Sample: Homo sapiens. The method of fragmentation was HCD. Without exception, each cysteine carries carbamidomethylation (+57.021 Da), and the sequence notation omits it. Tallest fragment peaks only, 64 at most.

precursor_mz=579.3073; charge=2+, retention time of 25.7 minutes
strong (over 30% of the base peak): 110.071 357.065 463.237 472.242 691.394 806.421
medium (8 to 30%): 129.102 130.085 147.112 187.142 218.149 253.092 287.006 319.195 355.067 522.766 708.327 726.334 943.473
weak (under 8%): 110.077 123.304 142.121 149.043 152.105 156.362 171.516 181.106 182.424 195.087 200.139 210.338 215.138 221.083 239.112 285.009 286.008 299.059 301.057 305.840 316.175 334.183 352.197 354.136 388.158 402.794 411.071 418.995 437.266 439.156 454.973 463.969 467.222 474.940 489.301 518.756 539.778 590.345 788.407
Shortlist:
1) LTHDTTGLTAK - 99%
Theoretical neutral mass: 1156.6088 Da; Precursor error: -7.6 ppm; Source protein: Neudesin (NENF, Q9UMX5); Taxon: Homo sapiens; Neutral mass: 1156.600 Da; Order not fixed by the main ion series: none
Fragment ions: 110.071 -> imm(H), 129.102 -> y1-H2O, 130.085 -> y1-NH3, 147.112 -> y1, 187.142 -> a2, 200.139 -> y2-H2O, 215.138 -> b2, 218.149 -> y2, 239.112 -> internal TH, 253.092 -> internal HD, 319.195 -> y3, 334.183 -> b3-H2O, 352.197 -> b3, 354.136 -> internal THD, 463.237 -> y9-H2O^2, 467.222 -> b4, 472.242 -> y9^2, 489.301 -> y5, 522.766 -> y10^2, 590.345 -> y6, 691.394 -> y7, 708.327 -> b7-H2O, 726.334 -> b7, 788.407 -> y8-H2O, 806.421 -> y8, 943.473 -> y9